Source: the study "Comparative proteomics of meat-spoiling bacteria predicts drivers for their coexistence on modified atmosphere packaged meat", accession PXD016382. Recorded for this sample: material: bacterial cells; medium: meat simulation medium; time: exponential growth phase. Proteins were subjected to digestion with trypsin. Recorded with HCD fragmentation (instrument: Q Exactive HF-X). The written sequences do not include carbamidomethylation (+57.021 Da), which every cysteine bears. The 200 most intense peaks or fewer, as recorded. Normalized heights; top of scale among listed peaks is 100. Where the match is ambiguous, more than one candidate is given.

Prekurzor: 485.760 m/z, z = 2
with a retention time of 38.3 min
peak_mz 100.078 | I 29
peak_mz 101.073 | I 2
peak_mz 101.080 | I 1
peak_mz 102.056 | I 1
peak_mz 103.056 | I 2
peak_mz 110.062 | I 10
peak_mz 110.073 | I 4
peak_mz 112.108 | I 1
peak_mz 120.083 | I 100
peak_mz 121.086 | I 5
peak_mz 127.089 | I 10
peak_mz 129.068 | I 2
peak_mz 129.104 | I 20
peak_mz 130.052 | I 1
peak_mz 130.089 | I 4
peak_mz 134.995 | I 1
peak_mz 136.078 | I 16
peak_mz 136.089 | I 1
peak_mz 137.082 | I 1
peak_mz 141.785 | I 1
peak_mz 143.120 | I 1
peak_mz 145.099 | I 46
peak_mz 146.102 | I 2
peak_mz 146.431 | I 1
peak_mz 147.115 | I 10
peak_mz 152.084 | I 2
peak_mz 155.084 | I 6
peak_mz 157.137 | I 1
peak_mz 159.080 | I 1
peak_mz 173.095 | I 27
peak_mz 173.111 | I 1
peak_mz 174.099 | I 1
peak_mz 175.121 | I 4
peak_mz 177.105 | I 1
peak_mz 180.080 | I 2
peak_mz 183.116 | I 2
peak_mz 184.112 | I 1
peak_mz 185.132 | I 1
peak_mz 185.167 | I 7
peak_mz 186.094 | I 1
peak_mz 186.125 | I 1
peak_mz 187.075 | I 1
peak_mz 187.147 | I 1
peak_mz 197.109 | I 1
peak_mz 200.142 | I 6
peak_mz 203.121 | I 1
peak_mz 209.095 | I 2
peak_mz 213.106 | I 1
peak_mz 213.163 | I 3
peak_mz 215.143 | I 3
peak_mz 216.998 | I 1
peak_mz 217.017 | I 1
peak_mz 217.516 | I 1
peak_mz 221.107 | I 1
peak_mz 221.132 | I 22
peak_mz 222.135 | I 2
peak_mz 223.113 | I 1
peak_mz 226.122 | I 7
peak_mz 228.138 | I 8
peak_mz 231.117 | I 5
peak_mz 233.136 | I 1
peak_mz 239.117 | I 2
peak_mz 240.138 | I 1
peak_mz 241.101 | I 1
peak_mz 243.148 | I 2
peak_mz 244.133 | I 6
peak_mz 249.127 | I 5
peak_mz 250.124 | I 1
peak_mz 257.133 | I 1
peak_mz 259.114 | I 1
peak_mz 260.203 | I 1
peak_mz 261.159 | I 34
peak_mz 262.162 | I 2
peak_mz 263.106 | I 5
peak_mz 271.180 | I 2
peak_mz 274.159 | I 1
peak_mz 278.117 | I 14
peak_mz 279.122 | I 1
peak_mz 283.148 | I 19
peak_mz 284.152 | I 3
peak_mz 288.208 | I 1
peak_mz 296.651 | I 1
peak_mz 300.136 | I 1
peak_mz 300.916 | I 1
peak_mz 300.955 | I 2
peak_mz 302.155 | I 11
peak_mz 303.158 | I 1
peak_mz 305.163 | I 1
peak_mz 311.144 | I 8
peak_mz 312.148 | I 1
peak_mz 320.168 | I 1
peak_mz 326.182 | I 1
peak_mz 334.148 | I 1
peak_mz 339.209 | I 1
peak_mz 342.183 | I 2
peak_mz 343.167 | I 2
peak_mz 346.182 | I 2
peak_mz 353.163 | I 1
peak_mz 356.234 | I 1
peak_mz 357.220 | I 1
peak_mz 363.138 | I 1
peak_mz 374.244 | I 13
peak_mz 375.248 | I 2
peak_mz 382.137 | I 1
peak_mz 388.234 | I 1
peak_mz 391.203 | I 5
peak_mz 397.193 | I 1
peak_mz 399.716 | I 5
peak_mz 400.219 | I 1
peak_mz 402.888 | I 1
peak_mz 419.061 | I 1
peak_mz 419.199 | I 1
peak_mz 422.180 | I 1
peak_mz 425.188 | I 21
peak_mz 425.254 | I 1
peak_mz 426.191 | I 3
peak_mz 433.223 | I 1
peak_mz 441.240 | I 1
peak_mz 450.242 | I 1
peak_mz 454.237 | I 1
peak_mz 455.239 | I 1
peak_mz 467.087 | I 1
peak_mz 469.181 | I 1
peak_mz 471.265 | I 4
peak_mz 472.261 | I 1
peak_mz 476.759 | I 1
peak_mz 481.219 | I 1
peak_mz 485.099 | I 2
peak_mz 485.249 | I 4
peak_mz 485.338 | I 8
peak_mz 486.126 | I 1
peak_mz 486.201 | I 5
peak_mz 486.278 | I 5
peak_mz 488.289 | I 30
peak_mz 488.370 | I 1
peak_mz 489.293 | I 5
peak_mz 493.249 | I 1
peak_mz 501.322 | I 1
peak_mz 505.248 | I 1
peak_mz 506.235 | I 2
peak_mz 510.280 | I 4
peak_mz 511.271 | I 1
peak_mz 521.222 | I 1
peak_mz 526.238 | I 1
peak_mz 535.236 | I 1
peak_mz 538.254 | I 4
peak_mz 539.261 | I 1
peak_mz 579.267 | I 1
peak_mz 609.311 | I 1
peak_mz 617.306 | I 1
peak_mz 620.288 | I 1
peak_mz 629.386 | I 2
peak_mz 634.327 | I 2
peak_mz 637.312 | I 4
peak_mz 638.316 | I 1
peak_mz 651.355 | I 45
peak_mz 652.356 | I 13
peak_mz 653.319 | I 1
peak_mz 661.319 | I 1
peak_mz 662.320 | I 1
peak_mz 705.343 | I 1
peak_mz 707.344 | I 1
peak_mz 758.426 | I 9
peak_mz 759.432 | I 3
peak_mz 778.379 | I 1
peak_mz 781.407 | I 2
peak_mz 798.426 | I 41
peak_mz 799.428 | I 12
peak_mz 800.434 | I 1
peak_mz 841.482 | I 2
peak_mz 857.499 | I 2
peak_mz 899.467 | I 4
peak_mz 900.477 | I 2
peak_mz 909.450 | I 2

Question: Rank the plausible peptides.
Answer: {"ATFYNINK": "very strong"}

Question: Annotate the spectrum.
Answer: 120.083 -> imm F | 121.086 -> imm F+i | 129.104 -> y1-18 | 130.089 -> y1-17 | 136.078 -> imm Y | 137.082 -> imm Y+i | 145.099 -> a2 | 146.102 -> a2+i | 147.115 -> y1 | 155.084 -> b2-18 | 173.095 -> b2 | 174.099 -> b2+i | 200.142 -> int(NI-28) | 221.132 -> int(TF-28) | 222.135 -> int(TF-28)+i | 228.138 -> int(NI) | 231.117 -> int(TF-18) | 243.148 -> y2-18 | 244.133 -> y2-17 | 249.127 -> int(TF) | 250.124 -> int(YN-28) | 261.159 -> y2 | 262.162 -> y2+i | 278.117 -> int(YN) | 279.122 -> int(YN)+i | 283.148 -> int(FY-28) | 284.152 -> int(FY-28)+i | 302.155 -> b3-18 | 303.158 -> b3-18+i | 311.144 -> int(FY) | 312.148 -> int(FY)+i | 320.168 -> b3 | 326.182 -> y5^2 | 342.183 -> int(NIN) | 356.234 -> y3-18 | 357.220 -> y3-17 | 374.244 -> y3 | 375.248 -> y3+i | 391.203 -> y6-17^2 | 399.716 -> y6^2 | 400.219 -> y6^2+i | 425.188 -> int(FYN) | 426.191 -> int(FYN)+i | 441.240 -> y7-18^2 | 450.242 -> y7^2 | 471.265 -> y4-17 | 476.759 -> p-18^2 | 488.289 -> y4 | 489.293 -> y4+i | 505.248 -> int(YNIN) | 526.238 -> int(TFYN) | 579.267 -> b5-18 | 634.327 -> y5-17 | 651.355 -> y5 | 652.356 -> y5+i | 798.426 -> y6 | 799.428 -> y6+i | 800.434 -> y6+2i | 899.467 -> y7 | 900.477 -> y7+i

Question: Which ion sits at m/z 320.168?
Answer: The annotation at m/z 320.168 is b3, which stands for the first 3 residues (ATF), charge 1+.

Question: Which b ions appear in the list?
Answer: b2 and b3.